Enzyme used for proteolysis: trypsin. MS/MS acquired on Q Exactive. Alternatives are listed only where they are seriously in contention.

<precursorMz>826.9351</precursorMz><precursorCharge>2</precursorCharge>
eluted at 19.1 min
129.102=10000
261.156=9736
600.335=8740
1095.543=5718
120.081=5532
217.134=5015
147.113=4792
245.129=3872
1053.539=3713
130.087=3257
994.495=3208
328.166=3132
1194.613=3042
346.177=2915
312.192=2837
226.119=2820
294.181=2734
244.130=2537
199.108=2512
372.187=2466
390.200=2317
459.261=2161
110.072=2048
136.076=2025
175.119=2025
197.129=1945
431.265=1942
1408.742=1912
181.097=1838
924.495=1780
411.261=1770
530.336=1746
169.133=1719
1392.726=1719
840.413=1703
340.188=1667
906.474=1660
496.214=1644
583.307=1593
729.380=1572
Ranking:
  FPTLVTHQEPLENK, probability 0.99
Mods: none | Chemical formula: C75H117N19O23 | Monoisotopic mass: 1651.8570 Da | Mass error: -0.8 ppm | Explained intensity: 89% | Backbone bonds with an ion: 10 of 13 | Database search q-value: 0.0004 | Neutral mass: 1651.856 Da | Stretches of unproven order: F1-P2, H7-Q8, P10-L11
Peak identities:
immonium H 110.072
immonium F 120.081
y1-H2O 129.102
y1-NH3 130.087
y1 147.113
int PT-H2O 181.097
int PT 199.108
a2 217.134
y2-NH3 244.130
b2 245.129
y2 261.156
int PTL-H2O 294.181
int PTL 312.192
b3-H2O 328.166
int EPL 340.188
b3 346.177
y3-H2O 372.187
y3 390.200
int PTLV 411.261
a4 431.265
b4 459.261
int THQE 496.214
y5-NH3 583.307
y5 600.335
y6 729.380
y7-NH3 840.413
b8 924.495
y8 994.495
b9 1053.539
y9 1095.543
y10 1194.613
b12 1392.726
y12 1408.742